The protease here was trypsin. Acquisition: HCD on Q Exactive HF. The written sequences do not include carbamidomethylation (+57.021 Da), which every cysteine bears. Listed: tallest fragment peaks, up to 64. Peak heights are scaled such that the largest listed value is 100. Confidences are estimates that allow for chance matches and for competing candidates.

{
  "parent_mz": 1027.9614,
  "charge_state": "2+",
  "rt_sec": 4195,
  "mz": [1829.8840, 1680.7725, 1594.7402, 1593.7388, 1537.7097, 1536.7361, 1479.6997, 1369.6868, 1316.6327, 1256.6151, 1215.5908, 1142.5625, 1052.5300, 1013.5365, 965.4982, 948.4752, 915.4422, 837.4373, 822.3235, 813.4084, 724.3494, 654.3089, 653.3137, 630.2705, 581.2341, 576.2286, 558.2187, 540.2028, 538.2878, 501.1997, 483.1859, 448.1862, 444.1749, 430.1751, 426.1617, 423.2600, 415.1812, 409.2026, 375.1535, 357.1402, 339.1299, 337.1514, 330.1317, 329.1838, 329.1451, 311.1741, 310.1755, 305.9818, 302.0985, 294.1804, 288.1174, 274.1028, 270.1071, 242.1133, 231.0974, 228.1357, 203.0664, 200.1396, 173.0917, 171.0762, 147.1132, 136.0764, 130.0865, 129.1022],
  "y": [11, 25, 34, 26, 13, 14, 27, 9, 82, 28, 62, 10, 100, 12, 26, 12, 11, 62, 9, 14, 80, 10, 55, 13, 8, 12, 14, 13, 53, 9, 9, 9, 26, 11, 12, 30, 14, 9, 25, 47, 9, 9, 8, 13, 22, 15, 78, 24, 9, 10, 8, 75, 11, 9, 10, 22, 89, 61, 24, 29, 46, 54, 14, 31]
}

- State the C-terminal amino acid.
  Lysine, written K.

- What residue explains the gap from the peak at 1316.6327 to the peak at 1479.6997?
  The gap amounts to 163.0670; the matching residue is tyrosine (Y) at residue mass 163.0633.

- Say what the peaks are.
  147.1132: y1 +K; 310.1755: y2 +Y; 423.2600: y3 +I; 538.2878: y4 +D; 653.3137: y5 +D; 724.3494: y6 +A; 837.4373: y7 +L; 965.4982: y8 +Q; 1052.5300: y9 +S; 1215.5908: y10 +Y; 1316.6327: y11 +T; 1479.6997: y12 +Y; 1536.7361: y13 +G; 1593.7388: y14 +G; 1680.7725: y15 +S; 203.0664: b2 +SD; 274.1028: b3 +A; 375.1535: b4 +T; 576.2286: b7 +SGG; 129.1022: y1-H2O; 130.0865: y1-NH3; 948.4752: y8-NH3; 357.1402: b4-H2O; 444.1749: b5-H2O; 501.1997: b6-H2O; 558.2187: b7-H2O; 822.3235: b9-H2O; 173.0917: AT internal; 270.1071: DAT-H2O internal; 288.1174: DAT internal; 302.0985: ADD internal; 311.1741: SQL-H2O internal; 329.1838: SQL internal; 415.1812: LADD internal; 136.0764: immonium Y; 1594.7402: y14 isotope

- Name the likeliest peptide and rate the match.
  SDATSGGYTYSQLADDIYK
Estimated confidence: 99%